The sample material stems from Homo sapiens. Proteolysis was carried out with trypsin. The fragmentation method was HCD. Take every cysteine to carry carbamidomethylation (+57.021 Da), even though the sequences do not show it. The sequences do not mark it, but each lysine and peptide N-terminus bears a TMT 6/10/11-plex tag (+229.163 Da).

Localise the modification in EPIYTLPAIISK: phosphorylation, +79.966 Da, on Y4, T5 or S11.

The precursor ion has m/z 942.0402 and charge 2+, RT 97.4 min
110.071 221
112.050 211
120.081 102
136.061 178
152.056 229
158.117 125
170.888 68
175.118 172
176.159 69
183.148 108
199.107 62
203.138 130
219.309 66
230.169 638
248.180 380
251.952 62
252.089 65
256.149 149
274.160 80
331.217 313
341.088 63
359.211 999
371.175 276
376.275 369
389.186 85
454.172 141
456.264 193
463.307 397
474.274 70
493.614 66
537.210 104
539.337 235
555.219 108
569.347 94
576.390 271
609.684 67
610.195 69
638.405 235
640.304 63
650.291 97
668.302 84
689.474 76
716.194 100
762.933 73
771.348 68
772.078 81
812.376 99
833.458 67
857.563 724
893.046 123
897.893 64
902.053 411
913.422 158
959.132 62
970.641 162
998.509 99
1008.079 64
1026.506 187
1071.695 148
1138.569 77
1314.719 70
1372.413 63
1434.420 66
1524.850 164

site: Y4 | peptide: EPIY(ph)TLPAIISK. Ion(s) b4 at 812.376 and y8 at 1071.695: match for Y4, no match for T5. Ion(s) y2 at 463.307, y3 at 576.390 and y6 at 857.563: match for Y4, no match for S11.

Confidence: 99%
Peak assignments: 376.28 y1 | 463.31 y2 | 576.39 y3 | 689.47 y4 | 857.56 y6 | 970.64 y7 | 1071.70 y8 | 1314.72 y9 | 1524.85 y11 | 762.93 y11²⁺ | 359.21 b1 | 456.26 b2 | 569.35 b3 | 812.38 b4 | 913.42 b5 | 1026.51 b6 | 331.22 a1 | 998.51 a6 | 893.05 precursor-H3PO4²⁺ | 454.17 internal-PIY(ph) | 555.22 internal-PIY(ph)T | 668.30 internal-PIY(ph)TL | 230.17 cleaved tag